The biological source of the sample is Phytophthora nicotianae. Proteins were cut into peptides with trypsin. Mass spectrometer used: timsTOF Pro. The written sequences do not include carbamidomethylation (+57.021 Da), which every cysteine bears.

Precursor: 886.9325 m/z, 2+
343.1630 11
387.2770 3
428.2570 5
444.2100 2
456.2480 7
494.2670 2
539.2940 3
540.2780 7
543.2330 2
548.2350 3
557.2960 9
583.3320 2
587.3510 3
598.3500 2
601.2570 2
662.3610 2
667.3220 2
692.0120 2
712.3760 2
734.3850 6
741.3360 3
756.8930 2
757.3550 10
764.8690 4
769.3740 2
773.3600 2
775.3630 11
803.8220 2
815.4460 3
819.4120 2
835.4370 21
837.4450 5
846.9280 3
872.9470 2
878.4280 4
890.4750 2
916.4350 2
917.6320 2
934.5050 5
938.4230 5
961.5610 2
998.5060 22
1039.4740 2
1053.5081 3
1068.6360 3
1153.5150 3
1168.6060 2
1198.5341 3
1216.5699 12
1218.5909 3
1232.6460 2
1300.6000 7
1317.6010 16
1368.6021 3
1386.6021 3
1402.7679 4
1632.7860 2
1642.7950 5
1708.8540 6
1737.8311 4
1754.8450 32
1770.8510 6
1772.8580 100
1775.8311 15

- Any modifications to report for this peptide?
  Yes, modified as follows: dioxidation on W6 and oxidation on M9.

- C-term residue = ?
  R, that is, arginine.

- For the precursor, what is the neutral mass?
  1771.850 Da; that is (m/z − 1.00728) times 2.

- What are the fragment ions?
    343.1630 b3
  387.2770 y3
  444.2100 internal NDLT
  456.2480 b4
  548.2350 internal DLTW[+31.9898]
  557.2960 b5
  587.3510 y5
  734.3850 y6
  757.3550 b6-H2O
  773.3600 y12++
  775.3630 b6
  835.4370 y7
  878.4280 prec-NH3++
  934.5050 y8-CH4SO
  938.4230 b7
  998.5060 y8
  1039.4740 b8
  1216.5699 y9
  1300.6000 y10-NH3
  1317.6010 y10
  1368.6021 b11-H2O
  1386.6021 b11
  1772.8580 prec

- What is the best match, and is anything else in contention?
  LNDLTW[+31.9898]YTM[+15.9949]EALVR (0.90)

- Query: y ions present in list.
  y3, y5, y6, y7, y8, y9, y10 and y12.

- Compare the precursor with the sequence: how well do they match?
  Calculation gives m/z 886.9298, hence an error of +3.0 ppm.